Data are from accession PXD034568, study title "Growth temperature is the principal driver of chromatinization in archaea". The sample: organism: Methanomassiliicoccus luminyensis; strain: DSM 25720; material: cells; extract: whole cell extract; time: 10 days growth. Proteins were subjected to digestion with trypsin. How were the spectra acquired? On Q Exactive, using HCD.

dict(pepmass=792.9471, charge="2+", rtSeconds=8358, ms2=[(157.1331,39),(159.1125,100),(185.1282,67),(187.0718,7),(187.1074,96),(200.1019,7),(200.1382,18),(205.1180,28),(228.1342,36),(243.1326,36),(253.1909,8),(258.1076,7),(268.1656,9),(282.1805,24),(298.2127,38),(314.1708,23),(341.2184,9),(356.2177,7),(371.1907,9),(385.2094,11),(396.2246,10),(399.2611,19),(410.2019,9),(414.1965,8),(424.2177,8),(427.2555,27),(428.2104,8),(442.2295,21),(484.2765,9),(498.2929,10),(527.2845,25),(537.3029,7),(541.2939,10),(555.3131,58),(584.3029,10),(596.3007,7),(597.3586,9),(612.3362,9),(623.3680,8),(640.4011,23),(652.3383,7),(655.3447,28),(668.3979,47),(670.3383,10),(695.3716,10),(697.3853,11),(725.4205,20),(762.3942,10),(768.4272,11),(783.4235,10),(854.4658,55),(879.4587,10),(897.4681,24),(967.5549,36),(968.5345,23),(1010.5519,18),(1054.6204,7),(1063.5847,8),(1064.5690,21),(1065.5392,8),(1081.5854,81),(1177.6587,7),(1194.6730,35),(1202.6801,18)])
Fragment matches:
  157.1331 a2+
  185.1282 b2+
  187.0718 internal GE
  187.1074 y2-H2O+
  200.1382 internal LN-CO
  205.1180 y2+
  228.1342 internal LN
  243.1326 internal LE
  258.1076 internal EAG
  298.2127 b3+
  314.1708 internal LEA
  341.2184 internal LNI
  356.2177 internal LLE
  371.1907 internal LEAG
  399.2611 a4+
  414.1965 internal GELN
  427.2555 b4+
  498.2929 b5+
  537.3029 b6-H2O+
  555.3131 b6+
  640.4011 a7+
  668.3979 b7+
  725.4205 b8+
  854.4658 b9+
  967.5549 b10+
  1063.5847 b11-H2O+
  1064.5690 b11-NH3+
  1081.5854 b11+
  1194.6730 b12+
Shortlist:
1. ALLEAGIGELNIVSVS (confidence 0.99)
Elemental formula: C70H121N17O24 | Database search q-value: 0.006 | Observed mass: 1583.880 Da | Order not fixed by the main ion series: A1-L2, V13-S14, V15-S16